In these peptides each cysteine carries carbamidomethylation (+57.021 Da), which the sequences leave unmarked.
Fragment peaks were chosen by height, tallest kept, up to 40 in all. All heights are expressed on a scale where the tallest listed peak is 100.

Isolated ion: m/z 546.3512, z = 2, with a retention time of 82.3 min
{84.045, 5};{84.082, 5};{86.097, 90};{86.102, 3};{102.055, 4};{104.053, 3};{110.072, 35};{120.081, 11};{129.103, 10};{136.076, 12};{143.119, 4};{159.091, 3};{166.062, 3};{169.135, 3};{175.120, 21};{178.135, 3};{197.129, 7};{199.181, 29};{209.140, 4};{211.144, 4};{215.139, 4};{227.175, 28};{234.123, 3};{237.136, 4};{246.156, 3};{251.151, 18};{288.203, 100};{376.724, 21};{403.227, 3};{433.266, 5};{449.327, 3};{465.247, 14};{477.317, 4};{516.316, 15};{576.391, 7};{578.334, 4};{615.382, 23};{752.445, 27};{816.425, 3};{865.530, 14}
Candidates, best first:
- LLLHVLDLR | 0.99
Chemical formula: C51H90N14O12; Precursor mass error: +1.4 ppm; Share of listed intensity explained: 83%; Backbone bonds with an ion: 7 of 8; Measured neutral mass: 1090.688 Da; Stretches of unproven order: none
Peaks accounted for: y1 = 175.120, y2 = 288.203, y3 = 403.227, y4 = 516.316, y5 = 615.382, y6 = 752.445, y6++ = 376.724, y7 = 865.530, y7++ = 433.266, b2 = 227.175, b4 = 477.317, b5 = 576.391, a2 = 199.181, a4 = 449.327, int HV-CO = 209.140, int HV = 237.136, int LH = 251.151, int HVLD = 465.247, Imm-L/I = 86.097, Imm-H = 110.072

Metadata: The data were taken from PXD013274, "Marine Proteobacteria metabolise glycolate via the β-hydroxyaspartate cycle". The sample derives from Paracoccus denitrificans PD1222. Conditions of this sample: strain: PD1222; material: cells; time: mid-exponential phase; extract: SDS lysate, tryptic peptides (SP3). Digested with trypsin. Analysis was carried out on Q Exactive.